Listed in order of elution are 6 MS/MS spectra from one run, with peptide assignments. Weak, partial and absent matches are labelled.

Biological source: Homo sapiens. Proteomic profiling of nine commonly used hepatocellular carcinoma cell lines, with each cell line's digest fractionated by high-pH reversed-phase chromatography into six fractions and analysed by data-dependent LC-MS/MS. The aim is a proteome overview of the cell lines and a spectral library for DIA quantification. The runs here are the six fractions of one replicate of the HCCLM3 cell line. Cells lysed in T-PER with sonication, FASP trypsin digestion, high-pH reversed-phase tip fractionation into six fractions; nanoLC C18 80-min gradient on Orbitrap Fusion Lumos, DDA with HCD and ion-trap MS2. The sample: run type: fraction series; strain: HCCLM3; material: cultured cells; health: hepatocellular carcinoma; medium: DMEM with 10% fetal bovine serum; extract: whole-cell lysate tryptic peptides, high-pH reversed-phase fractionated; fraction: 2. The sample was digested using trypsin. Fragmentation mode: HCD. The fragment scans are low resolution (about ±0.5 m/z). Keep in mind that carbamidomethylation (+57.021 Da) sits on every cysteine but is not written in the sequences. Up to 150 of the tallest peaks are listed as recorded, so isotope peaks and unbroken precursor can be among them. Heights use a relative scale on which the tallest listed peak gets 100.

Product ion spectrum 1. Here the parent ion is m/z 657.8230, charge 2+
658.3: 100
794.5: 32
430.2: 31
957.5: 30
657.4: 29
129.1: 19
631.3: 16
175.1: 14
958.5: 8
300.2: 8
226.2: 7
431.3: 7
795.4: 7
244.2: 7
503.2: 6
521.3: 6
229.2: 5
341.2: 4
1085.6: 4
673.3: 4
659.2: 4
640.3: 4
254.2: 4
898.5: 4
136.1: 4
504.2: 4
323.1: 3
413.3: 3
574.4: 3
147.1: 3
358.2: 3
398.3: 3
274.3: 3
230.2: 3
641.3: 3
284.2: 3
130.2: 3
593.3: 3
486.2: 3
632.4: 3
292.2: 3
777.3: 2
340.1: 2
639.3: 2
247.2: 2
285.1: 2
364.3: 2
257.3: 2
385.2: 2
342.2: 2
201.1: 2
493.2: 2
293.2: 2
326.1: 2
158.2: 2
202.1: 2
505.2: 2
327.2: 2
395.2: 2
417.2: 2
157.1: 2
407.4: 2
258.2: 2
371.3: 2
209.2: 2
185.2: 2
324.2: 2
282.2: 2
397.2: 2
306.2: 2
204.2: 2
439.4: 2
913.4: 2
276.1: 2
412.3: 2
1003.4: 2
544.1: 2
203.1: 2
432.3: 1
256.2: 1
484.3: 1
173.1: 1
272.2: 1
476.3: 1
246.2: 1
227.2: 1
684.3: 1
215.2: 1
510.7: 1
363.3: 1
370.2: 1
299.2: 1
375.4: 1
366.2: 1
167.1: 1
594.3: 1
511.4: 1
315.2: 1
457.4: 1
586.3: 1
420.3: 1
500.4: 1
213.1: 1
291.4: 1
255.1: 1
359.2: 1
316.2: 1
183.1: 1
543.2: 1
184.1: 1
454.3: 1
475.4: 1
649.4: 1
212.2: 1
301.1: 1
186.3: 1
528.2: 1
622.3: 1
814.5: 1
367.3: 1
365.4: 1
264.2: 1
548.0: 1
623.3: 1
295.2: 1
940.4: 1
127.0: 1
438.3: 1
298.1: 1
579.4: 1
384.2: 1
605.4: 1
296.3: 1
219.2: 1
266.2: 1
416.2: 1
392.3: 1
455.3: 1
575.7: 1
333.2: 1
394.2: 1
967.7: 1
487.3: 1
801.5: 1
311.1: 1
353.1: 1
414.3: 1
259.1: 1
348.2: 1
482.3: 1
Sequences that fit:
  NDKYYGAQTVR (99%)
Fragment annotation: y1 at 175.1, y2 at 274.3, y5 at 574.4, y6 at 631.3, y7 at 794.5, y8 at 957.5, y9 at 1085.6, b4 at 521.3, b5 at 684.3, y1-18 at 157.1, y2-18 at 256.2, y4-17 at 486.2, b2-17 at 213.1, b3-18 at 340.1, b3-17 at 341.2, a4 at 493.2, immonium Y at 136.1, y4-17 isotope at 487.3, y6 isotope at 632.4, y8 isotope at 958.5

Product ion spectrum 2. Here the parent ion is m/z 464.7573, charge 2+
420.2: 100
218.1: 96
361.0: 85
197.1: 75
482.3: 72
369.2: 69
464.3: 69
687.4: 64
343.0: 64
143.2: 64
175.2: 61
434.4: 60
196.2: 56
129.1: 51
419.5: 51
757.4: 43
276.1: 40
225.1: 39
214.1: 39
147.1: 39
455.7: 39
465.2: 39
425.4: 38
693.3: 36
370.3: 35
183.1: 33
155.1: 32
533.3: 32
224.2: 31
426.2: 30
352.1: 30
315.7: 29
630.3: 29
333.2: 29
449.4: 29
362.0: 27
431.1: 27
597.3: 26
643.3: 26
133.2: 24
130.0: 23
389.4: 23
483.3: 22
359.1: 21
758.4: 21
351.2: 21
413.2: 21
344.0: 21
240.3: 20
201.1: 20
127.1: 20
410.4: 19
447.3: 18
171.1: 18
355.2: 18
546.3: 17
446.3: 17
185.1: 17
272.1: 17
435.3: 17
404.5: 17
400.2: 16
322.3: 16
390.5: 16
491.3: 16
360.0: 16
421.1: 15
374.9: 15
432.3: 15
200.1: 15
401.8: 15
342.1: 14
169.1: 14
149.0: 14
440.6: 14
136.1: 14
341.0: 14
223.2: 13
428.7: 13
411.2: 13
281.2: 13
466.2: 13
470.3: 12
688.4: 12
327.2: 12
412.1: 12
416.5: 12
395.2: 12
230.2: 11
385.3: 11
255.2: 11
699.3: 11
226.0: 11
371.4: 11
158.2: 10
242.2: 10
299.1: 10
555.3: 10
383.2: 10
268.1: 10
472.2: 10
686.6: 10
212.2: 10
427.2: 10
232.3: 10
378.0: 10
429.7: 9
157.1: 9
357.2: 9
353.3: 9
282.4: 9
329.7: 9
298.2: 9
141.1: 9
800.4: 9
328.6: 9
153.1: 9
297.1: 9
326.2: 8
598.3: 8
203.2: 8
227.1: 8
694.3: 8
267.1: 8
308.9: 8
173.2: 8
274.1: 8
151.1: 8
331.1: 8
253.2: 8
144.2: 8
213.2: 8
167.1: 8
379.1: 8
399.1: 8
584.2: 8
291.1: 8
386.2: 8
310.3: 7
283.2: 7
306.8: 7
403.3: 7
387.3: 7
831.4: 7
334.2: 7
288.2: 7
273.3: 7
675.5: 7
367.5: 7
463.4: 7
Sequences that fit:
  QLGPISDAK (99%)
Fragment annotation: y1 at 147.1, y2 at 218.1, y3 at 333.2, y4 at 420.2, y5 at 533.3, y6 at 630.3, y7 at 687.4, y8 at 800.4, b2 at 242.2, b3 at 299.1, y1-18 at 129.1, y4-17 at 403.3, b2-18 at 224.2, b3-18 at 281.2, b5-18 at 491.3, a2 at 214.1, parent-18^2+ at 455.7, y4 isotope at 421.1, y7 isotope at 688.4

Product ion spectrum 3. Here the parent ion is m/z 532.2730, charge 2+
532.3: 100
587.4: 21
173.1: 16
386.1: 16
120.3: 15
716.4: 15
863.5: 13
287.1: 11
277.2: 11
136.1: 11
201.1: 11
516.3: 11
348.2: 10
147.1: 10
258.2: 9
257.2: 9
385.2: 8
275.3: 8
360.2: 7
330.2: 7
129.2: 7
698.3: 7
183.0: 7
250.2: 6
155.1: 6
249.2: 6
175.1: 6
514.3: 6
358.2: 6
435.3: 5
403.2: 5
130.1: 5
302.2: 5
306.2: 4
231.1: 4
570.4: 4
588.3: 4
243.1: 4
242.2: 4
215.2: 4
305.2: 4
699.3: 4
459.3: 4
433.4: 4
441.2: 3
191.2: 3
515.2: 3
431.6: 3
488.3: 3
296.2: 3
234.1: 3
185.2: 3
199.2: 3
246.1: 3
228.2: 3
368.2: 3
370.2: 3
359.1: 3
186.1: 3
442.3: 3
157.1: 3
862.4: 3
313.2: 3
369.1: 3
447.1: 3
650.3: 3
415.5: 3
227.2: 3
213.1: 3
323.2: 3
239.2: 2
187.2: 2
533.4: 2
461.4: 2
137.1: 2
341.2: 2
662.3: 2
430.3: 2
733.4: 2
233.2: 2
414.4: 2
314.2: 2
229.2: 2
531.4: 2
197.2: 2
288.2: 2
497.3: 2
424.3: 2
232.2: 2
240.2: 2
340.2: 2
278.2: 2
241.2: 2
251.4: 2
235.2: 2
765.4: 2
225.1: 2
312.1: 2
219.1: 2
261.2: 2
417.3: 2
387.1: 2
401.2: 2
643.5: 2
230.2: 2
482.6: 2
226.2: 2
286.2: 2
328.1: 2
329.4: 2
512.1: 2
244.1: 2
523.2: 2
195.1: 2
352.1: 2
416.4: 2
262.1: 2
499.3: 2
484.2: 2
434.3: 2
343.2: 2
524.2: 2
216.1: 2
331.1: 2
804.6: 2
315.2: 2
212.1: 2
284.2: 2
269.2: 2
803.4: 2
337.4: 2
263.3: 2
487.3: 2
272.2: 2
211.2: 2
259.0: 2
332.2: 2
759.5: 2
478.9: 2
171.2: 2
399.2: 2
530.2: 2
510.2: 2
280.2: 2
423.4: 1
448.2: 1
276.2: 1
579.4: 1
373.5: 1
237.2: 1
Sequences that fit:
  EAFEALQQK (99%)
Fragment annotation: y1 at 147.1, y2 at 275.3, y3 at 403.2, y4 at 516.3, y5 at 587.4, y6 at 716.4, y7 at 863.5, b2 at 201.1, b3 at 348.2, y2-18 at 257.2, y3-18 at 385.2, b2-18 at 183.0, b3-18 at 330.2, b5-18 at 530.2, a2 at 173.1, immonium F at 120.3, y5 isotope at 588.3

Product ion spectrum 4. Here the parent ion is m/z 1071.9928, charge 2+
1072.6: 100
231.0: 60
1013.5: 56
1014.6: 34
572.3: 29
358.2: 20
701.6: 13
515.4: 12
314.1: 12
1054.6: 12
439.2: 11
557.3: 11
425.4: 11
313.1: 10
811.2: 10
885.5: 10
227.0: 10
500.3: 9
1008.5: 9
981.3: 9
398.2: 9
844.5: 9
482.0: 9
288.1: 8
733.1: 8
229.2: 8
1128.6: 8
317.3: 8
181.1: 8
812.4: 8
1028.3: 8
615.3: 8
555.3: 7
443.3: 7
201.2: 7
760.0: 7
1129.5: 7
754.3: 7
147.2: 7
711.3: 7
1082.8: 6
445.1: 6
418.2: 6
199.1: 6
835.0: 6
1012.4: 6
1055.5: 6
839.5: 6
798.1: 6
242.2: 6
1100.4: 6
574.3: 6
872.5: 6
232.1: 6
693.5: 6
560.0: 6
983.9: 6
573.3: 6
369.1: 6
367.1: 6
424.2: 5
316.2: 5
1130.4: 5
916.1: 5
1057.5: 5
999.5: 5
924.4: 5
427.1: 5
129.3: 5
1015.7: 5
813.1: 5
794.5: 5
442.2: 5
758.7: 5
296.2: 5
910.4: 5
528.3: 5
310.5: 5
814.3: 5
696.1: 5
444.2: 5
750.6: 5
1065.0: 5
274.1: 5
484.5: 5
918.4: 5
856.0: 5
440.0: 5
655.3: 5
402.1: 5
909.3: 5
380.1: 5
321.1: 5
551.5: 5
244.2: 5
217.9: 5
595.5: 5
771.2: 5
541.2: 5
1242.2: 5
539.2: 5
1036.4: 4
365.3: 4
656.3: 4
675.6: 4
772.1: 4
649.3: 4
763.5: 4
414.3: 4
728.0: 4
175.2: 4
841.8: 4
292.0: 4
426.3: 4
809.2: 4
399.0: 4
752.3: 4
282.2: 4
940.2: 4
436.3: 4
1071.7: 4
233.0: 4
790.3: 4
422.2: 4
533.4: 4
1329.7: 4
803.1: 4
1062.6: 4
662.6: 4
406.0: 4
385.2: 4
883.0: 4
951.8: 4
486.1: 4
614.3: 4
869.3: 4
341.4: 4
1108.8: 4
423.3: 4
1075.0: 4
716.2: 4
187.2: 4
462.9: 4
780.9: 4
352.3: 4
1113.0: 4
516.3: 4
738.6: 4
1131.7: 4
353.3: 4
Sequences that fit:
  MPESEGPSSLDPSQEGPTGLK (99%)
Fragment annotation: y1 at 147.2, y3 at 317.3, y4 at 418.2, y5 at 515.4, y6 at 572.3, y7 at 701.6, y10 at 1013.5, y11 at 1128.6, b2 at 229.2, b3 at 358.2, b4 at 445.1, b5 at 574.3, y2-18 at 242.2, b4-18 at 427.1, a2 at 201.2, y5 isotope at 516.3, y6 isotope at 573.3, y10 isotope at 1014.6, y11 isotope at 1129.5

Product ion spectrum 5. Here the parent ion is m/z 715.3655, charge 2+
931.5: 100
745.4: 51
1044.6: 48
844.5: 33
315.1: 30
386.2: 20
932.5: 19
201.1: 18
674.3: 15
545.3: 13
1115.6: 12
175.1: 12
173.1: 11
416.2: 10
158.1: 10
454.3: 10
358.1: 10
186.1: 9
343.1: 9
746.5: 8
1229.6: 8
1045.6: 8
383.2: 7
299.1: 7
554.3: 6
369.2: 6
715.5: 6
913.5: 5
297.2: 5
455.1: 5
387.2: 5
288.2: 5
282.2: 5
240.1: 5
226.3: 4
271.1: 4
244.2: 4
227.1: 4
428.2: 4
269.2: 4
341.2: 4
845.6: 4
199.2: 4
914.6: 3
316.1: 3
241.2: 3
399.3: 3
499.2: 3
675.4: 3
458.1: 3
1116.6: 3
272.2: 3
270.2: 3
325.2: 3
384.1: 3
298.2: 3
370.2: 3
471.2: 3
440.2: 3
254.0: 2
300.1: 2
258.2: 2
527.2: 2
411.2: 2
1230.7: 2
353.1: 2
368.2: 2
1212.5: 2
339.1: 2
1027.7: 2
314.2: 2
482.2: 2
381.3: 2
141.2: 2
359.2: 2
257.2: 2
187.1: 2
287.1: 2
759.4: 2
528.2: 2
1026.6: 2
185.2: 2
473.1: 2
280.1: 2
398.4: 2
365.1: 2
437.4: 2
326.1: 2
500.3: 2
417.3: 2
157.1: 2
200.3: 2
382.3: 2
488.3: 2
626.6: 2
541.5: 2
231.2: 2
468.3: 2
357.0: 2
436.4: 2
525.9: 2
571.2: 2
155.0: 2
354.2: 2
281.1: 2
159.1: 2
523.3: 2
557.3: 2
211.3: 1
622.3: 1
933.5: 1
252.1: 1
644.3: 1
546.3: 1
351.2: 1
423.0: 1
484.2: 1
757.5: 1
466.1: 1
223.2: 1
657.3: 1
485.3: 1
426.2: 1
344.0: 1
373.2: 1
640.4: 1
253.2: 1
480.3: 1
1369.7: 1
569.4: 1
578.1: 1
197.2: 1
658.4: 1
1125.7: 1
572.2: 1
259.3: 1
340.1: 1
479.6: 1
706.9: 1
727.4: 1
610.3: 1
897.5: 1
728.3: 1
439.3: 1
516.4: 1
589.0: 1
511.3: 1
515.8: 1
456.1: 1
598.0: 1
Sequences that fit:
  AENALSVAEEQIR (99%)
Fragment annotation: y1 at 175.1, y2 at 288.2, y3 at 416.2, y4 at 545.3, y5 at 674.3, y6 at 745.4, y7 at 844.5, y8 at 931.5, y9 at 1044.6, y10 at 1115.6, y11 at 1229.6, b2 at 201.1, b3 at 315.1, b4 at 386.2, b5 at 499.2, y1-17 at 158.1, y2-17 at 271.1, y4-18 at 527.2, y8-18 at 913.5, b3-18 at 297.2, b4-18 at 368.2, b4-17 at 369.2, b5-17 at 482.2, a2 at 173.1, a4 at 358.1, a5 at 471.2, b4 isotope at 387.2, y3 isotope at 417.3, y4 isotope at 546.3, y5 isotope at 675.4, y6 isotope at 746.5, y7 isotope at 845.6, y8-18 isotope at 914.6, y8 isotope at 932.5, y9 isotope at 1045.6, y10 isotope at 1116.6, y11 isotope at 1230.7

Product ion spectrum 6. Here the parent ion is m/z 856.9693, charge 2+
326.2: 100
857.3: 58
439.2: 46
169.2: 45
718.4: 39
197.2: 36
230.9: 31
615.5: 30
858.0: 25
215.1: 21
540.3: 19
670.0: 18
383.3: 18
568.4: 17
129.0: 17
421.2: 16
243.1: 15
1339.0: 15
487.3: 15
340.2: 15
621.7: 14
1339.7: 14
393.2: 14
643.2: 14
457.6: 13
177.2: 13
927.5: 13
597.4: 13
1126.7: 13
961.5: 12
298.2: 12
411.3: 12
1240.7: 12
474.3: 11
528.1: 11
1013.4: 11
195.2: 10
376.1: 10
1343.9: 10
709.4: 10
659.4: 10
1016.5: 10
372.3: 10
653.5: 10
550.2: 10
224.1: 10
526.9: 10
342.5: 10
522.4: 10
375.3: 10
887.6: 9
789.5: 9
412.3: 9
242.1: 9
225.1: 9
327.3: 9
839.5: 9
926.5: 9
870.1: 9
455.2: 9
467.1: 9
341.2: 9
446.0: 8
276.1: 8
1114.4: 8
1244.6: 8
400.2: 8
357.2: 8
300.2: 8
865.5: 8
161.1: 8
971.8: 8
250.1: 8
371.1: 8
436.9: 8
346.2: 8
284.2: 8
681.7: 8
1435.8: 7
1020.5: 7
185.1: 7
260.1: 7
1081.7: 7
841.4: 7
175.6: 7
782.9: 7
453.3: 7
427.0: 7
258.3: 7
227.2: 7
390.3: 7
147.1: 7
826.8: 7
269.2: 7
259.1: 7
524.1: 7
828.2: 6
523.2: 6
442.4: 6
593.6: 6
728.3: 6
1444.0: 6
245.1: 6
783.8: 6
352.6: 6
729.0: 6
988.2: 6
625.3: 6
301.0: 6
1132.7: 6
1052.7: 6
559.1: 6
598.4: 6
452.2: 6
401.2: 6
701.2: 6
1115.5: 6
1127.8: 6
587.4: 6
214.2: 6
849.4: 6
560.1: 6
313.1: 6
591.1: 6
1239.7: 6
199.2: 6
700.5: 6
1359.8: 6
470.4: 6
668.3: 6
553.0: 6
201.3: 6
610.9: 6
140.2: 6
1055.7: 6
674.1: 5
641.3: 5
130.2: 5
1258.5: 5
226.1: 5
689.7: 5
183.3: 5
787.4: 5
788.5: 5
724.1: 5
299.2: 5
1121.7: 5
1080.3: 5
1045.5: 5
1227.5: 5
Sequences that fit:
  KLEPISN[Deamidated]DDLLVVEK (55%)
Fragment annotation: y1 at 147.1, y2 at 276.1, y3 at 375.3, y4 at 474.3, y5 at 587.4, y6 at 700.5, y9 at 1045.5, y10 at 1132.7, b2 at 242.1, b6 at 668.3, b9 at 1013.4, b10 at 1126.7, b11 at 1239.7, b12^2+ at 670.0, y1-18 at 129.0, y3-18 at 357.2, b2-18 at 224.1, a2 at 214.2, b10 isotope at 1127.8